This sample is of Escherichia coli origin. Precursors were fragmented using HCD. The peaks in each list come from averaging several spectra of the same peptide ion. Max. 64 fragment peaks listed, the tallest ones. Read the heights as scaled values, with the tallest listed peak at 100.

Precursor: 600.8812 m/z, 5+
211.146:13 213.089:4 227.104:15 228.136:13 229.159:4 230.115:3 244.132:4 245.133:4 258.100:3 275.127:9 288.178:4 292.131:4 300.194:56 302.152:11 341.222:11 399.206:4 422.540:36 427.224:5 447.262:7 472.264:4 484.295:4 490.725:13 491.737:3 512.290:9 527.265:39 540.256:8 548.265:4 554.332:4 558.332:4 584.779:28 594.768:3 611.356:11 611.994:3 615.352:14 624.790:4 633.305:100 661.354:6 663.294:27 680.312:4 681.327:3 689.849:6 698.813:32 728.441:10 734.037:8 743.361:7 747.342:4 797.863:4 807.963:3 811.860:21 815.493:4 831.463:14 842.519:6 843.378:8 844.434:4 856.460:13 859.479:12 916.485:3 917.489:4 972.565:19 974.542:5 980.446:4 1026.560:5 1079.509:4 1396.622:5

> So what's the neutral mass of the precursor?
2999.370 Da; that is (m/z − 1.00728) times 5.

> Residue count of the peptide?
24 residues long.

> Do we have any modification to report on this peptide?
Nope.

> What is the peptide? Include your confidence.
HHEYLYHVMDAPEIPDAEYDRLMR [very strong]

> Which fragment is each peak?
633.305: y10 2+, 527.265: y8 2+, 422.540: y10 3+, 698.813: b11 2+, 584.779: y9 2+, 663.294: b10 2+, 811.860: b13 2+, 227.104: int. PE, 211.146: int. IP, 490.725: b7 2+, 275.127: b2, 843.378: b6, 540.256: b8 2+, 689.849: y11 2+, 1396.622: b11, 427.224: y6 2+, 747.342: b12 2+, 213.089: int. PD, 980.446: b7, 245.133: int. LM, 288.178: y4 2+, 1079.509: b8, 624.790: y10-NH3 2+, 680.312: b5, 681.327: y11-NH3 2+

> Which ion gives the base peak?
The ion y10 2+ gives the peak at m/z 633.305; it corresponds to the last 10 residues (PDAEYDRLMR), charge 2+.

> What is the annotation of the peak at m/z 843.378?
That peak, m/z 843.378, is b6: the first 6 residues (HHEYLY), charge 1+.

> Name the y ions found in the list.
y4, y6, y8, y9, y10 and y11.

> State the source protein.
DNA ligase (ligA, P15042), residues 17 to 40.